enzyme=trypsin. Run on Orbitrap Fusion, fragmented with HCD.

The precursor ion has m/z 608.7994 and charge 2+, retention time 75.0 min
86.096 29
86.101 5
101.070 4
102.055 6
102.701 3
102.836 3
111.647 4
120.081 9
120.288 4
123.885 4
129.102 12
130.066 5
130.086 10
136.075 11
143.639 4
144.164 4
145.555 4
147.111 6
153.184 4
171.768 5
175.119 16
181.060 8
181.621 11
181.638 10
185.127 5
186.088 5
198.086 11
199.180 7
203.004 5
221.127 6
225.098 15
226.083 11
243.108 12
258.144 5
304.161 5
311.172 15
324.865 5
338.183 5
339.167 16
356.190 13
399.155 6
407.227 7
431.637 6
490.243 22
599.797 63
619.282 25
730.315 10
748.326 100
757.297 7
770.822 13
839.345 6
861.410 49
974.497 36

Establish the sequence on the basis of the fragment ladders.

Precursor m/z 608.7994, charge 2+, neutral mass 1215.584 Da.

y ladder from the C-terminus, baseline water + proton = 19.018:
y1 175.119: +156.101 = R
y2 304.161: +129.042 = E
y3 490.243: +186.082 = W
y4 619.282: +129.039 = E
y5 748.326: +129.044 = E
y6 861.410: +113.084 = L/I
y7 974.497: +113.087 = L/I
Difference between MH+ and the last y ion: 242.09 = possibly N + Q (order not shown)

The b ions, taken from the N-terminus, build up from a proton (1.007):
b2 243.108: +242.101 = possibly N + Q (order not shown)
b3 356.190: +113.082 = L/I

Partial sequence: [242.101]LLEEWER. Any L could be I.

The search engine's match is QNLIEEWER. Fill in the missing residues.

QN weighs 242.102, for the gap of 242.101.
Peptide mass: 1215.588 Da (calculated).

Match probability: 0.99
Interpreted peaks:
86.096 Imm-L/I
101.070 a1
102.055 Imm-E
175.119 y1
225.098 b2-H2O
226.083 b2-NH3
243.108 b2
304.161 y2
338.183 b3-H2O
339.167 b3-NH3
356.190 b3
490.243 y3
599.797 parent-H2O^2
619.282 y4
730.315 y5-H2O
748.326 y5
861.410 y6
974.497 y7